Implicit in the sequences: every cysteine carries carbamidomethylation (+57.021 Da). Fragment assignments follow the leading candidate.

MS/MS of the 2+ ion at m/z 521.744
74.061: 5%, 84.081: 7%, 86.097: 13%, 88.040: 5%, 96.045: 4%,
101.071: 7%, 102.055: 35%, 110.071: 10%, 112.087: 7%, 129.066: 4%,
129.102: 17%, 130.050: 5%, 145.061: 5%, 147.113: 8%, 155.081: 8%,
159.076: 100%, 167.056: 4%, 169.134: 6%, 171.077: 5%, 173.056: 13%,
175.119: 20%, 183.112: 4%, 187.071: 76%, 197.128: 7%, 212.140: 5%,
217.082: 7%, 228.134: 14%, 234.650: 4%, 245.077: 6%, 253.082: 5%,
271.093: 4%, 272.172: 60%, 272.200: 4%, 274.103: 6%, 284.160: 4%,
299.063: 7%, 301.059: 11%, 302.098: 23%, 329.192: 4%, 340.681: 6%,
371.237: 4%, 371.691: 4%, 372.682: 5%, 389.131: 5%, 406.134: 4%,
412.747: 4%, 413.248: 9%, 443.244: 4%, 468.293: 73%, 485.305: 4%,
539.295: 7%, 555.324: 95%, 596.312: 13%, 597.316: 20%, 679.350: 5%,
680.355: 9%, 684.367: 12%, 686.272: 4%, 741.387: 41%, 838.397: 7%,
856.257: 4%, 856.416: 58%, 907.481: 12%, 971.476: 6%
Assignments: 88.040 Imm-D | 102.055 Imm-E | 112.087 Imm-R-NH3 | 145.061 internal DG-CO | 159.076 a2 | 169.134 internal PV-CO | 173.056 internal DG | 175.119 y1 | 187.071 b2 | 197.128 internal PV | 217.082 internal ES | 245.077 internal ED | 272.172 y2 | 274.103 a3 | 284.160 internal SPV | 302.098 b3 | 371.237 y3 | 389.131 internal DGES | 468.293 y4 | 555.324 y5 | 684.367 y6 | 741.387 y7 | 838.397 y8-H2O | 856.416 y8
Candidates:
1. GEDGESPVPR	99%
Modified residues: none; Calculated mass: 1041.4727 Da; Matched intensity: 71%; Backbone bonds with an ion: 8 of 9; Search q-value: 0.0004; Neutral mass: 1041.473 Da; Order not shown by the fragments: G1-E2

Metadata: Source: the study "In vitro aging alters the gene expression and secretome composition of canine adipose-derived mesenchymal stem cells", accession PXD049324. Origin (species): Canis lupus familiaris. Conditions of this sample: strain: adipose-derived mesenchymal stem cells; material: secretome (conditioned culture medium); health: healthy donor; medium: serum-free DMEM low glucose, 48 h; extract: TCA/deoxycholate protein precipitation, trypsin digest. The protease here was trypsin. MS used: Q Exactive Plus.